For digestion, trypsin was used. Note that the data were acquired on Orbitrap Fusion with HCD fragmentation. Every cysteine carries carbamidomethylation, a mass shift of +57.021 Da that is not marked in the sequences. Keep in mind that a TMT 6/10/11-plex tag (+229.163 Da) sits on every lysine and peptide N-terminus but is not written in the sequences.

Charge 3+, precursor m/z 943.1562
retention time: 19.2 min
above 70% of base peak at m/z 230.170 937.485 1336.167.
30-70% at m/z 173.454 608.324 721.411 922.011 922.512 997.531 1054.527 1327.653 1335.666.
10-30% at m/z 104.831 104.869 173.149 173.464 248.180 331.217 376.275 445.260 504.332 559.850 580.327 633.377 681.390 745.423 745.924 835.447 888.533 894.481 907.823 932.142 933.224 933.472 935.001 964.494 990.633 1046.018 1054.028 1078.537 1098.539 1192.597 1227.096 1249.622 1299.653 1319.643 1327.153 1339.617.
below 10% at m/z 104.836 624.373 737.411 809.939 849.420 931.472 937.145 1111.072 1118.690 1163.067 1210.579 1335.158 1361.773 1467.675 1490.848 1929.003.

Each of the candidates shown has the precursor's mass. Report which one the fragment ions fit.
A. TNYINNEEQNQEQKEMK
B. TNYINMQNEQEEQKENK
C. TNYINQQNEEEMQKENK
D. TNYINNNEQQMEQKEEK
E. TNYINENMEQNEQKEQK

Option E. The b and y ions that match come to 8 for A, 10 for B, 7 for C, 8 for D and 19 for E.

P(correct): 99%
Fragment matches:
376.275 → y1
504.332 → y2
633.377 → y3
990.633 → y4
1118.690 → y5
559.850 → y5^2
624.373 → y6^2
1361.773 → y7
681.390 → y7^2
745.423 → y8^2
809.939 → y9^2
1054.028 → y13^2
331.217 → b1
445.260 → b2
608.324 → b3
721.411 → b4
835.447 → b5
964.494 → b6
1078.537 → b7
580.327 → a3
937.145 → precursor-H2O^3
937.485 → precursor-NH3^3
230.170 → whole tag
745.924 → y8^2 iso1
1054.527 → y13^2 iso1